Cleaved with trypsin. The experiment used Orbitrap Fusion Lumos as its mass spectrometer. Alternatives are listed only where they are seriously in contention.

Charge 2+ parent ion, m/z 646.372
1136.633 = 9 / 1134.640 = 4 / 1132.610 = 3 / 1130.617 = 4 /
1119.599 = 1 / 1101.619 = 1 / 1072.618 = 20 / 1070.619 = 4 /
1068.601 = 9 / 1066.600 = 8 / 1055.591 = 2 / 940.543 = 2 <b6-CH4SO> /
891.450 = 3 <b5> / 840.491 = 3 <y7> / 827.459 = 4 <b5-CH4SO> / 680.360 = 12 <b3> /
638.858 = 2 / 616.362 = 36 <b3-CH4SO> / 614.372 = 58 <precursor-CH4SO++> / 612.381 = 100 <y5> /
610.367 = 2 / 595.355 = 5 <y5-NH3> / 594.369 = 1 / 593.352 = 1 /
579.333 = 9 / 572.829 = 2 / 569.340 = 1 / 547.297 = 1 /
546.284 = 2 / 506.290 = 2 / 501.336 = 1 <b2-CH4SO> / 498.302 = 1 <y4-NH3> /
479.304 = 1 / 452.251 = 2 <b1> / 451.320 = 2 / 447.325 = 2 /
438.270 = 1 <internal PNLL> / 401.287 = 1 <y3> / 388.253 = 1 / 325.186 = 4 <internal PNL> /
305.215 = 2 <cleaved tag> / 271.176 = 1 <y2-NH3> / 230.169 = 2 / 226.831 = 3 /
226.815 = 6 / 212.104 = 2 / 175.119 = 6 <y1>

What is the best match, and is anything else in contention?
(tmtpro)-M(ox)LDPNLLR, 95%

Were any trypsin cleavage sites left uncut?
Zero.